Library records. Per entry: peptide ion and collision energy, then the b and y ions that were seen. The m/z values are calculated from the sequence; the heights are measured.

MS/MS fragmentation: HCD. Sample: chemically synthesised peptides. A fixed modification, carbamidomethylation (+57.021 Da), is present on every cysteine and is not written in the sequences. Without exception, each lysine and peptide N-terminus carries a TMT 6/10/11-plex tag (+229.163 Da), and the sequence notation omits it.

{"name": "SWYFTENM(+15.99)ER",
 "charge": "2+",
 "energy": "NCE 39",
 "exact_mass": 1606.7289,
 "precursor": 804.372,
 "msms": [[175.119, 930, "y1"], [304.162, 260, "y2"], [317.202, 1000, "b1"], [503.282, 690, "b2"], [565.240, 50, "y4"], [666.345, 880, "b3"], [813.413, 580, "b4"], [914.461, 270, "b5"], [1043.504, 240, "b6"], [1157.547, 140, "b7"]]}

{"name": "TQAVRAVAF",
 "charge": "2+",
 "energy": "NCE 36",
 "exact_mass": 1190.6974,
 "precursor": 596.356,
 "msms": [[166.086, 351, "y1"], [237.123, 338, "y2"], [331.218, 273, "b1"], [393.245, 624, "b5^2"], [428.764, 273, "b6^2"], [459.276, 416, "b2"], [478.298, 428, "b7^2"], [513.817, 428, "b8^2"], [530.314, 1000, "b3"], [563.330, 117, "y5"], [629.382, 559, "b4"], [662.398, 130, "y6"], [733.436, 351, "y7"], [856.520, 39, "b6"], [861.494, 442, "y8"], [955.589, 91, "b7"], [1026.626, 39, "b8"]]}

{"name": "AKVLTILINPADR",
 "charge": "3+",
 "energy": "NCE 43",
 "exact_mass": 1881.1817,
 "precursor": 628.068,
 "msms": [[175.119, 1000, "y1"], [229.622, 20, "y4^2"], [290.146, 40, "y2"], [301.207, 120, "b1"], [329.736, 320, "b2^2"], [361.183, 20, "y3"], [379.270, 410, "b3^2"], [435.812, 450, "b4^2"], [458.236, 230, "y4"], [486.336, 740, "b5^2"], [542.878, 430, "b6^2"], [572.279, 110, "y5"], [599.420, 310, "b7^2"], [655.962, 40, "b8^2"], [658.465, 40, "b2"], [685.363, 100, "y6"], [712.984, 30, "b9^2"], [757.534, 30, "b3"], [791.498, 20, "y12^2"], [798.447, 100, "y7"], [854.542, 10, "b12^2"], [870.618, 30, "b4"], [911.531, 50, "y8"], [971.665, 30, "b5"], [1012.579, 70, "y9"], [1084.749, 20, "b6"], [1125.663, 40, "y10"], [1197.833, 10, "b7"], [1224.731, 20, "y11"]]}

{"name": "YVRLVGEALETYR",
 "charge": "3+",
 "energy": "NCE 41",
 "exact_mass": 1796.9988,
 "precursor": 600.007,
 "msms": [[175.119, 1000, "y1"], [324.705, 240, "b3^2"], [338.182, 101, "y2"], [381.247, 13, "b4^2"], [393.234, 203, "b1"], [430.781, 25, "b5^2"], [439.230, 304, "y3"], [492.302, 215, "b2"], [523.813, 354, "b7^2"], [559.332, 380, "b8^2"], [568.273, 177, "y4"], [615.874, 279, "b9^2"], [680.395, 405, "b10^2"], [681.357, 152, "y5"], [703.394, 51, "y12^2"], [730.919, 51, "b11^2"], [752.394, 240, "y6"], [881.436, 51, "y7"], [938.458, 291, "y8"], [1037.526, 101, "y9"], [1046.620, 51, "b7"], [1117.657, 25, "b8"], [1150.610, 89, "y10"], [1359.783, 25, "b10"]]}

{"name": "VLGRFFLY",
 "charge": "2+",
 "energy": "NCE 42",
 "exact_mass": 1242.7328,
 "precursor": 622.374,
 "msms": [[182.081, 323, "y1"], [295.165, 118, "y2"], [328.226, 765, "b4^2"], [329.239, 1000, "b1"], [401.760, 177, "b5^2"], [442.323, 676, "b2"], [458.258, 88, "y7^2"], [475.295, 265, "b6^2"], [499.344, 441, "b3"], [531.837, 88, "b7^2"], [655.445, 29, "b4"], [745.403, 59, "y5"], [802.425, 235, "y6"], [915.509, 676, "y7"], [949.582, 88, "b6"]]}

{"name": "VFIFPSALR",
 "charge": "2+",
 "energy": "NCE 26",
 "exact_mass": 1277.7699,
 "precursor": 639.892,
 "msms": [[175.119, 620, "y1"], [288.203, 30, "y2"], [329.239, 950, "b1"], [476.307, 290, "b2"], [543.325, 210, "y5"], [589.391, 390, "b3"], [690.393, 330, "y6"], [736.460, 500, "b4"], [803.477, 280, "y7"], [920.544, 80, "b6"], [950.546, 1000, "y8"], [991.581, 260, "b7"], [1104.666, 310, "b8"]]}